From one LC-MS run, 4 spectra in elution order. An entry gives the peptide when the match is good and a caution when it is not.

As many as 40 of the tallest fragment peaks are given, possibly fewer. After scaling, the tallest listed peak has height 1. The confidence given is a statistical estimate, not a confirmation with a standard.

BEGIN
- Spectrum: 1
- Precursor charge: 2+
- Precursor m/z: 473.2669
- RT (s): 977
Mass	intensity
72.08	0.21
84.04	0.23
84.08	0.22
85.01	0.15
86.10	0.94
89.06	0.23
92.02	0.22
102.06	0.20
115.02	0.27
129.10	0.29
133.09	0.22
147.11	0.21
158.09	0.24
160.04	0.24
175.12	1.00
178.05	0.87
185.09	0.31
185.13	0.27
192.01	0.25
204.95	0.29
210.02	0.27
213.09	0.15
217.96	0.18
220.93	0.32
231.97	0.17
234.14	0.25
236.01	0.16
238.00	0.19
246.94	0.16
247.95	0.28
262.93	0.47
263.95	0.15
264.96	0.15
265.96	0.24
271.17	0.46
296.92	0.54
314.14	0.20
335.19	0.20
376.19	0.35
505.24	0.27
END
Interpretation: (+26.02)-TGEVVVTSK
Certainty: very low, 35%
Close rivals: none of these, moderate, 65%
Identified fragments:
- Imm-V, 72.08
- Imm-E-H2O, 84.04
- Imm-K-NH3, 84.08
- Imm-E, 102.06
- y1-H2O, 129.10
- y1, 147.11
- b2, 185.09
- y2, 234.14
- b3, 314.14
- y3, 335.19

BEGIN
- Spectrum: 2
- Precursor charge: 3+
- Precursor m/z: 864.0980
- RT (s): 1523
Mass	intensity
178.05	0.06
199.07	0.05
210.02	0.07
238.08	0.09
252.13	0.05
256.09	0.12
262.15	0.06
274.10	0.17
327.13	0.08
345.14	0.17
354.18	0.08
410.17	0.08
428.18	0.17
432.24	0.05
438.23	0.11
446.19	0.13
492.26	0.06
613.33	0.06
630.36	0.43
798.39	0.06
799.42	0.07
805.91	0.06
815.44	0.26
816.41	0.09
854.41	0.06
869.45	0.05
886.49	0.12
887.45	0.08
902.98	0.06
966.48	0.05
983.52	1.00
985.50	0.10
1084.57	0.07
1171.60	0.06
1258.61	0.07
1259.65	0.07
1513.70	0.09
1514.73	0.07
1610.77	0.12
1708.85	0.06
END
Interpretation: (+42.01)-SSGATPVSGPPPPSASSTPAGQPTAVSR
Certainty: low, 40%
Close rivals: none of these, low, 60%
Identified fragments:
- b2-H2O, 199.07
- internal GPP, 252.13
- b3-H2O, 256.09
- y2, 262.15
- b3, 274.10
- b4-H2O, 327.13
- b4, 345.14
- internal PAGQ, 354.18
- b5-H2O, 428.18
- internal PVSGP, 438.23
- b5, 446.19
- y6-NH3, 613.33
- y6, 630.36
- y17^2+, 805.91
- y8, 815.44
- y9-NH3, 869.45
- y10-NH3, 966.48
- y10, 983.52
- y11, 1084.57
- y12, 1171.60

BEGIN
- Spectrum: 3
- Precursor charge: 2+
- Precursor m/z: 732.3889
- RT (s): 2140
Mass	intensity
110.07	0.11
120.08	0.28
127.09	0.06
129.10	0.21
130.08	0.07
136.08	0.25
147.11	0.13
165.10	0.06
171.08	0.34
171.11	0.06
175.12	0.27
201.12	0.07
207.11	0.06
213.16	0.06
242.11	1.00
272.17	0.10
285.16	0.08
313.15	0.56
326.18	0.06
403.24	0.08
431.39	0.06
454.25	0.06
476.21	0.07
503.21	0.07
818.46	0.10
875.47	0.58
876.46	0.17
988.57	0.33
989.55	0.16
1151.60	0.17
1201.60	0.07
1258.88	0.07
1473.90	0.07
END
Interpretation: (+26.02)-SGAAYIGGIC(+57.02)SLLR
Certainty: high, 85%
Close rivals: none of these, very low, 15%
PTMs: an acetaldehyde adduct on the N-terminus and carbamidomethylation on C10
Matched intensity: 63%
Protein's organism: Mus musculus
Order not shown by the fragments: S1-G2, G8-L13
Identified fragments:
- Imm-Y, 136.08
- b2, 171.08
- y1, 175.12
- internal SL, 201.12
- b3, 242.11
- b4, 313.15
- b5, 476.21
- y7, 818.46
- y8, 875.47
- y9, 988.57
- y10, 1151.60

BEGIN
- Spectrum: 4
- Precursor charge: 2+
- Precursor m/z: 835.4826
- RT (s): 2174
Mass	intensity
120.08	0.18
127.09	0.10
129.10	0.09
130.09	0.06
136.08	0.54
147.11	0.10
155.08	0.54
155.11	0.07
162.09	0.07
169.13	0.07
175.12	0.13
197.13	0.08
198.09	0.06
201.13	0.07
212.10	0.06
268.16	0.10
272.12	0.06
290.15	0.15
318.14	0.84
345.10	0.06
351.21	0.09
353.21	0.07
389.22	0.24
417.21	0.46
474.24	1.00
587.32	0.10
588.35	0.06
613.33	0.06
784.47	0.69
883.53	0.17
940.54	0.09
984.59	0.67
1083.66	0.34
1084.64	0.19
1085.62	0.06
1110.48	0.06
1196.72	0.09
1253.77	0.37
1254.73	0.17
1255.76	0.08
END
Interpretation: (+26.02)-AGYVGLVTVPVATLAGR
Certainty: high, 90%
PTMs: an acetaldehyde adduct on the N-terminus
Matched intensity: 82%
Protein's organism: Mus musculus
Order not shown by the fragments: A1-G2, P10-V11, A12-T13, L14-G16
Identified fragments:
- a2, 127.09
- Imm-Y, 136.08
- b2, 155.08
- internal VP-CO, 169.13
- y1, 175.12
- internal VP, 197.13
- internal VT, 201.13
- internal PVA, 268.16
- a3, 290.15
- b3, 318.14
- a4, 389.22
- b4, 417.21
- b5, 474.24
- b6, 587.32
- y6, 588.35
- y8, 784.47
- y9, 883.53
- y10, 984.59
- y11, 1083.66
- y12, 1196.72
- y13, 1253.77
- b13, 1254.73

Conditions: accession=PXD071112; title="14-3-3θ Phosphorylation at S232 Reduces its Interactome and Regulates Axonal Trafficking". The sample was taken from Mus musculus. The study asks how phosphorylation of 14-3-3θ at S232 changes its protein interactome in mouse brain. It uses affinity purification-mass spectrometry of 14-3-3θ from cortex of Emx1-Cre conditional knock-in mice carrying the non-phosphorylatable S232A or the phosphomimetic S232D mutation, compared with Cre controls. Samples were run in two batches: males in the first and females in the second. The proteins had been digested by trypsin. Instrument = LTQ Orbitrap Velos; fragmentation = HCD.